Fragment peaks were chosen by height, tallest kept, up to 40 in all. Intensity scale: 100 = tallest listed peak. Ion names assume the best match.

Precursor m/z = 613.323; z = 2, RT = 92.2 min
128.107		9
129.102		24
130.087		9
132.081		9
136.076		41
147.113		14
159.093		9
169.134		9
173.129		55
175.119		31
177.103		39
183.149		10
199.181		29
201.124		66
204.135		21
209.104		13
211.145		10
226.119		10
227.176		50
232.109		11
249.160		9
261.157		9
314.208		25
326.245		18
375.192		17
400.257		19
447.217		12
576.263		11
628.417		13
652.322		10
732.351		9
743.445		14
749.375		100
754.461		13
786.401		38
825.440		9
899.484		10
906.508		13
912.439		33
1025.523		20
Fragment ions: 175.119 is y1 +R, 652.322 is y4 +WYQ, 749.375 is y5 +P, 375.192 is y5^2, 912.439 is y6 +Y, 1025.523 is y7 +L, 201.124 is b2 +SL, 314.208 is b3 +L, 732.351 is y5-NH3, 173.129 is a2, 199.181 is LL-CO internal, 227.176 is LL internal, 136.076 is Imm-Y, 159.093 is Imm-W
Peptide call: SLLYPWYQR - secure, 99%
Modified residues: none
Calculated monoisotopic mass: 1224.6291 Da
Bonds covered: 5 of 8
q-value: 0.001
Neutral mass: 1224.631 Da

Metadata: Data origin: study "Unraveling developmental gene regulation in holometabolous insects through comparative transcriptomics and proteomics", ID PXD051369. This sample is of Bombyx mori origin. Recorded for this sample: material: whole animal; time: pupa, day 3 post-pupation; stage: pupa. Enzyme: trypsin. The fragmentation method was HCD, and the measurements were made on Orbitrap Exploris 480.